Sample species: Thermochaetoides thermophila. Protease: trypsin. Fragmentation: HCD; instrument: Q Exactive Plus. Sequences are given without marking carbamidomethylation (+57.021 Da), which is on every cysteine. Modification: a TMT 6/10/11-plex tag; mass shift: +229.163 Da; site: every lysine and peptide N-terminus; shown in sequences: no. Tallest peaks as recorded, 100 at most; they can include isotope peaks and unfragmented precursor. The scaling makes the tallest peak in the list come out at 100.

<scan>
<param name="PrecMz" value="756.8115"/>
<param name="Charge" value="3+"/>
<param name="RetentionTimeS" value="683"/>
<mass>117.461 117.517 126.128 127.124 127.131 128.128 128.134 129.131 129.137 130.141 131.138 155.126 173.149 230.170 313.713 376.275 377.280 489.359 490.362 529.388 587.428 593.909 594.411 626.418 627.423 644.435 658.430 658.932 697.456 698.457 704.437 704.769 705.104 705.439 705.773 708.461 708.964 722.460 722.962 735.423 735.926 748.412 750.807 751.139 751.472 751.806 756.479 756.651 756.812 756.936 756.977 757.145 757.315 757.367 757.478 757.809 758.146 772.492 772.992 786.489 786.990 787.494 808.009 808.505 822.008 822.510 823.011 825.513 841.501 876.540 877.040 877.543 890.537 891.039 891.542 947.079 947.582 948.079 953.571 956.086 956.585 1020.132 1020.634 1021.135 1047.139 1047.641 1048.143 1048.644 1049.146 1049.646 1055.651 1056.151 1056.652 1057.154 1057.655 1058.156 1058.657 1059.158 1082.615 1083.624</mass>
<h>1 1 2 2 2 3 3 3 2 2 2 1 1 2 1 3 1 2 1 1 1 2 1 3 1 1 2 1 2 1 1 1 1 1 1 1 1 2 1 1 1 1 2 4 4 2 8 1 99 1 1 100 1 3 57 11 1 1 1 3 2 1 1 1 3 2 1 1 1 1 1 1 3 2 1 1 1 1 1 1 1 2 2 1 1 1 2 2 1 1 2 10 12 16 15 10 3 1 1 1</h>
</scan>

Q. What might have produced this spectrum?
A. KKLEEQQAHLK
Probability: 99%

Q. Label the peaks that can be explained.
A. 376.275 y1, 489.359 y2, 626.418 y3, 313.713 y3++, 697.456 y4, 825.513 y5, 953.571 y6, 1082.615 y7, 841.501 y10++, 587.428 b1, 529.388 b3++, 593.909 b4++, 658.430 b5++, 722.460 b6++, 786.489 b7++, 822.008 b8++, 890.537 b9++, 947.079 b10++, 750.807 prec-H2O+++, 751.139 prec-NH3+++, 756.812 prec+++, 230.170 tag ion, 126.128 reporter, 127.124 reporter, 127.131 reporter, 128.128 reporter, 128.134 reporter, 129.131 reporter, 129.137 reporter, 130.141 reporter, 131.138 reporter, 377.280 y1 iso1, 490.362 y2 iso1, 594.411 b4++ iso1, 627.423 y3 iso1, 658.932 b5++ iso1, 698.457 y4 iso1, 722.962 b6++ iso1, 751.472 prec-NH3+++ iso1, 751.806 prec-NH3+++ iso2, 757.145 prec+++ iso1, 757.478 prec+++ iso2, 757.809 prec+++ iso3, 786.990 b7++ iso1, 787.494 b7++ iso2, 822.510 b8++ iso1, 823.011 b8++ iso2, 891.039 b9++ iso1, 891.542 b9++ iso2, 947.582 b10++ iso1, 948.079 b10++ iso2, 1083.624 y7 iso1

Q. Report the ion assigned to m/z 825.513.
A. The ion y5 gives the peak at m/z 825.513; it corresponds to the last 5 residues (QAHLK), charge 1+.